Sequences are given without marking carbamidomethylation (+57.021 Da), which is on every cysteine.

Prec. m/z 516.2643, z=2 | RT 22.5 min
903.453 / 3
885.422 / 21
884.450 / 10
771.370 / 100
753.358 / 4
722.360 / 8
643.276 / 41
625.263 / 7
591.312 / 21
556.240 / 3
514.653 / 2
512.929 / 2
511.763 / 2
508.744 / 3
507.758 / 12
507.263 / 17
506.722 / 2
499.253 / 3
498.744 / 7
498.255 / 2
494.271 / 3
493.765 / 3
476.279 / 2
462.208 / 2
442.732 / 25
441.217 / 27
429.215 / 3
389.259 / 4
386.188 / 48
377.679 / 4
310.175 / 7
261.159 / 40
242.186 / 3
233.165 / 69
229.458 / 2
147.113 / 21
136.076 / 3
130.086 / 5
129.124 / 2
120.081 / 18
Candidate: FLKSDMYK (confident, 99%)
Elemental formula: C48H74N10O13S
Explained intensity: 93%
Backbone bonds with an ion: 7 of 7
Marked peaks:
* 120.081 = imm. F
* 130.086 = y1-NH3
* 136.076 = imm. Y
* 147.113 = y1
* 233.165 = a2
* 242.186 = LK internal
* 261.159 = b2
* 310.175 = y2
* 377.679 = y6-NH3++
* 386.188 = y6++
* 389.259 = b3
* 441.217 = y3
* 442.732 = y7++
* 476.279 = b4
* 507.263 = precursor-H2O++
* 507.758 = precursor-NH3++
* 556.240 = y4
* 591.312 = b5
* 625.263 = y5-H2O
* 643.276 = y5
* 722.360 = b6
* 753.358 = y6-H2O
* 771.370 = y6
* 884.450 = y7
* 885.422 = b7

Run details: Experimental condition: run type: standard. Fragmentation was done with HCD. Material: synthetic peptides.